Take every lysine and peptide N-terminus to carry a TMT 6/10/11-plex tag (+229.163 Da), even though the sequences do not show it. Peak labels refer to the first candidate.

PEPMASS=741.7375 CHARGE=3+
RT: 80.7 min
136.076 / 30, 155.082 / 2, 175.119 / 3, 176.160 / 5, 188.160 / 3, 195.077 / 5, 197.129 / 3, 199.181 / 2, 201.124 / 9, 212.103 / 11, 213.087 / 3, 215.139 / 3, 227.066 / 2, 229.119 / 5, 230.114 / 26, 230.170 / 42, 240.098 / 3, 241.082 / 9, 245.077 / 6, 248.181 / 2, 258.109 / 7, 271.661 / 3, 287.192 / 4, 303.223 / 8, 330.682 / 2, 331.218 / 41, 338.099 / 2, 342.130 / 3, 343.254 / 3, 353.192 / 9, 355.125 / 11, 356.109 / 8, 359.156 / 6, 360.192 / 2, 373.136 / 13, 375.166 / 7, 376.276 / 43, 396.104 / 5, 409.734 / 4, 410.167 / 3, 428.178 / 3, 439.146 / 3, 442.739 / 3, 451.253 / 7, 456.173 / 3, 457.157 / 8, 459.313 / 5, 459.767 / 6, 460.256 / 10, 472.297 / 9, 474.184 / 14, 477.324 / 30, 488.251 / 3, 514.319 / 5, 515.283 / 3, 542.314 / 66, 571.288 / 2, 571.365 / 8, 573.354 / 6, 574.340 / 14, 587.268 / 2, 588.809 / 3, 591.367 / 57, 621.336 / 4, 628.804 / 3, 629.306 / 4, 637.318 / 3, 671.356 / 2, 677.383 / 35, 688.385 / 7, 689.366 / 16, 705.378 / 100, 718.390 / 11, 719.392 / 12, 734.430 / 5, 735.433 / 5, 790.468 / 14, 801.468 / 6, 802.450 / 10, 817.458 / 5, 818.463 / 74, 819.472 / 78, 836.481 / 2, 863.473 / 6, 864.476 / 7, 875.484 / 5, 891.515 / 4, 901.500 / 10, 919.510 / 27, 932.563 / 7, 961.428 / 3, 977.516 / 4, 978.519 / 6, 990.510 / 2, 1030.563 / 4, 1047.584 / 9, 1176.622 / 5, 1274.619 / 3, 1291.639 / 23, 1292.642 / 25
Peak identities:
mz,ion
376.276,y1 +K
477.324,y2 +T
591.367,y3 +N
819.472,y5 +LD
932.563,y6 +I
331.218,b1 +T
542.314,b3 +PN
705.378,b4 +Y
818.463,b5 +L
919.510,b6 +T
1176.622,b8 +QE
1291.639,b9 +D
459.313,y2-H2O
573.354,y3-H2O
574.340,y3-NH3
688.385,y4-H2O
689.366,y4-NH3
801.468,y5-H2O
802.450,y5-NH3
1030.563,y7-NH3
901.500,b6-H2O
1274.619,b9-NH3
303.223,a1
514.319,a3
677.383,a4
790.468,a5
891.515,a6
197.129,int LT-H2O
201.124,int DI-CO
212.103,int PN
215.139,int LT
227.066,int ED-H2O
229.119,int DI
230.114,int TQ
240.098,int QE-H2O
245.077,int ED
258.109,int QE
355.125,int QED-H2O
359.156,int TQE
373.136,int QED
375.166,int PNY
474.184,int TQED
488.251,int PNYL
136.076,Imm-Y
230.170,tag ion
1292.642,b9 M+1
Possible peptides: {"TPNYLTQEDILDNTK": "99%"}
Share of listed intensity explained: 79%
Backbone bonds with an ion: 11 of 14
Protein: AB hydrolase-1 domain-containing protein (Dmel\CG17097, E2QCS7)
Location: 709-723
Taxon: Drosophila melanogaster
Measured neutral mass: 2222.191 Da
Further peaks fit a co-eluting peptide: LEVYENPGTGDVPPTFTR/3 at m/z 741.05, with y1 175.119, b2 472.297, b3 571.365, y5 621.336, y6 718.390, b4 734.430, y7 817.458, b5 863.473, b6 977.516

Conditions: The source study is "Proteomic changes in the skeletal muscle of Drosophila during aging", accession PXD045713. This one is from Drosophila melanogaster. Conditions of this sample: run type: fraction series; strain: w1118; material: thorax (skeletal muscle), male; mixed conditions: age 1 week and 8 weeks; fraction: 13. The protease used was trypsin. Fragmentation was carried out by HCD, with Orbitrap Fusion as the instrument.